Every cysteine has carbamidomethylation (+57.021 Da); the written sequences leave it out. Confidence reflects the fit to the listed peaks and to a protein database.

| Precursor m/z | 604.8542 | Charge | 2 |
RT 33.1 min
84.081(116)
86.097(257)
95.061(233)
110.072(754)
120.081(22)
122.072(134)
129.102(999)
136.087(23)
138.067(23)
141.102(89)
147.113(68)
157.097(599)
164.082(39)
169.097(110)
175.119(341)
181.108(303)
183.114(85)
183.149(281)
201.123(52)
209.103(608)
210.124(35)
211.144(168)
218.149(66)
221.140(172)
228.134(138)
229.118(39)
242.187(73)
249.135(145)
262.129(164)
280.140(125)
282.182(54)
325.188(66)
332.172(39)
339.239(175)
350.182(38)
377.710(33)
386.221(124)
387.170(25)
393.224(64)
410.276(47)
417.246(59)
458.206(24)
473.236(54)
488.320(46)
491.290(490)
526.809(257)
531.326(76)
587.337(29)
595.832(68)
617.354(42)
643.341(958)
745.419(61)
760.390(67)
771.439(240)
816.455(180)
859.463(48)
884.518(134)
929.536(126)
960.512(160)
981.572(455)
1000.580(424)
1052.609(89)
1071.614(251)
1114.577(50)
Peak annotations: 84.081 K-NH3 immonium | 86.097 L/I immonium | 129.102 a2+ | 141.102 int(AP-CO) | 157.097 b2+ | 169.097 int(AP) | 175.119 y1+ | 183.149 int(PL-CO) | 210.124 b3-H2O+ | 211.144 int(PL) | 228.134 b3+ | 242.187 int(LK) | 282.182 int(APL) | 325.188 b4+ | 339.239 int(PLK) | 377.710 y6-NH3++ | 386.221 y6++ | 410.276 int(APLK) | 417.246 y3+ | 491.290 y8++ | 526.809 y9++ | 643.341 y5+ | 771.439 y6+ | 884.518 y7+ | 981.572 y8+ | 1052.609 y9+
Leading candidate: GVAPLKPELER - 99%
Modifications: none
Molecular formula: C54H93N15O16
Theoretical neutral mass: 1207.6925 Da
Mass error: +1.1 ppm
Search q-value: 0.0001
Source protein: Peptidase, M13 (Neprilysin) family (MXAN_3440, Q1D6T6)
Order not shown by the fragments: G1-V2, P7-E8, L9-E10

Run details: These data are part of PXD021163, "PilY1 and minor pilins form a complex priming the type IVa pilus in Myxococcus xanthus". Sample origin: Myxococcus xanthus DK 1622. Conditions of this sample: strain: DK1622 derivative. The peptides result from digestion with trypsin. Instrument | Q Exactive.